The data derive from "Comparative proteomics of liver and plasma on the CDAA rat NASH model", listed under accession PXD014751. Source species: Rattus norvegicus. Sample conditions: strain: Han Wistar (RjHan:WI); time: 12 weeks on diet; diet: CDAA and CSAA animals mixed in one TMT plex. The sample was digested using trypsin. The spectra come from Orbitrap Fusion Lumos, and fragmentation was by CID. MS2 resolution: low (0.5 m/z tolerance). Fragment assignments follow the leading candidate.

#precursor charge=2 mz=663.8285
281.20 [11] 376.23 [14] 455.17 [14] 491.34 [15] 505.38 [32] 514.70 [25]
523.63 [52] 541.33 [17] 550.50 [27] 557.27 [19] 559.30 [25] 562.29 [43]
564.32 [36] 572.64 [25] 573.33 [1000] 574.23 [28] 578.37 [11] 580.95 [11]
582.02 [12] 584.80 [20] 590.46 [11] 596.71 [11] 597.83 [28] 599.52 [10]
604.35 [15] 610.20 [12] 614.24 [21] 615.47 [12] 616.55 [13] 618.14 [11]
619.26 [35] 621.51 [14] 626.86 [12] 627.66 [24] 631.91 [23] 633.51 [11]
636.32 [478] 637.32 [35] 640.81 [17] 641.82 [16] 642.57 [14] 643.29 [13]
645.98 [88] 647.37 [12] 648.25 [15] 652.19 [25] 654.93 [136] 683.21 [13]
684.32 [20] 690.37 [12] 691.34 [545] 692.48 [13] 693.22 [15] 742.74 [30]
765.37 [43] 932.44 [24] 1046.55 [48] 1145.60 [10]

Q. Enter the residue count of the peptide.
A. 10 amino acid residues.

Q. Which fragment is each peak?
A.
* 636.32 = y6
* 765.37 = y7
* 562.29 = b3
* 691.34 = b4
* 932.44 = b7
* 1046.55 = b8
* 619.26 = y6-NH3
* 654.93 = precursor-H2O++
* 637.32 = y6 M+1
* 692.48 = b4 M+1

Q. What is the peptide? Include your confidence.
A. {"(tmt)-NFAEPGSNVY": "99%"}

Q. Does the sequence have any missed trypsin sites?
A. There are none.

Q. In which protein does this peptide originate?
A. Glycogen debranching enzyme (Agl, A6HVA9), residues 470 to 479.